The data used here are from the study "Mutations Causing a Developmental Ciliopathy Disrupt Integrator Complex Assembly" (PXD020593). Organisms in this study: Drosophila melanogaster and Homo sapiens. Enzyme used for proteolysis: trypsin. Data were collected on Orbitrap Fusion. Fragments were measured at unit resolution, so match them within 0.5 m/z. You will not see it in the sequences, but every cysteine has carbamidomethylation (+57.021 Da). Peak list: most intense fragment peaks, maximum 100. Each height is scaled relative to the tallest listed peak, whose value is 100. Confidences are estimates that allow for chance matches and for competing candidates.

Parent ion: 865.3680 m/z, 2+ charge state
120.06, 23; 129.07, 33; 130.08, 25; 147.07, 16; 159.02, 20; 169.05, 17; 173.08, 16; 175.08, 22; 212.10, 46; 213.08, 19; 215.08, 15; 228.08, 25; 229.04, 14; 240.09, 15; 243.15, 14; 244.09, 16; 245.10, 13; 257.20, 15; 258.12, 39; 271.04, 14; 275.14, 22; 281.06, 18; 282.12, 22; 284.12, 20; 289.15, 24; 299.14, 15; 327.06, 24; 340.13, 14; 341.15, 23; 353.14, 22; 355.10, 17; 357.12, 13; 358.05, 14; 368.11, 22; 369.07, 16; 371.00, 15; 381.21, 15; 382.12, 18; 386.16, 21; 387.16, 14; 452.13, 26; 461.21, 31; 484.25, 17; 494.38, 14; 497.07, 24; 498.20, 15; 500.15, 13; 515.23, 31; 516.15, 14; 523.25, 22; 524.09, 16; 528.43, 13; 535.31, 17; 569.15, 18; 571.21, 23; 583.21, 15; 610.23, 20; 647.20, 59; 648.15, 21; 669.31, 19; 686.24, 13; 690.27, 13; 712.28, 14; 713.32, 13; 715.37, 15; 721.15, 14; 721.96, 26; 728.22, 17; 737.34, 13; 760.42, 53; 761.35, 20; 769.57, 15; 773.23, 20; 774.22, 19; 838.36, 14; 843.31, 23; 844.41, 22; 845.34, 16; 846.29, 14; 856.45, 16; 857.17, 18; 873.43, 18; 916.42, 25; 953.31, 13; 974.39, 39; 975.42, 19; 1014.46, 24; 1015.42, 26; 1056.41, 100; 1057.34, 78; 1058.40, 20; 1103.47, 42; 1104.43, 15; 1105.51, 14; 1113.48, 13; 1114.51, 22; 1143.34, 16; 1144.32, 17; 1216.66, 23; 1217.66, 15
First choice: (ac)-MDPNSSPWSYAYNR
Probability: 99%
Modified residues: acetylation on the N-terminus
Calculated mass: 1728.7202 Da
Matched intensity: 22%
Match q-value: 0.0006
Identified fragments:
| m/z | ion |
|---|---|
| 159.02 | imm W |
| 175.08 | y1 |
| 271.04 | b2-H2O or y2-H2O |
| 289.15 | y2 or b2 |
| 358.05 | a3 |
| 368.11 | b3-H2O |
| 386.16 | b3 |
| 452.13 | y3 |
| 500.15 | b4 |
| 523.25 | y4 |
| 569.15 | b5-H2O |
| 669.31 | y5-NH3 |
| 686.24 | y5 |
| 773.23 | y6 |
| 856.45 | precursor-H2O++ |
| 1056.41 | y8 |
| 1057.34 | y8 M+1 |
| 1143.34 | y9 |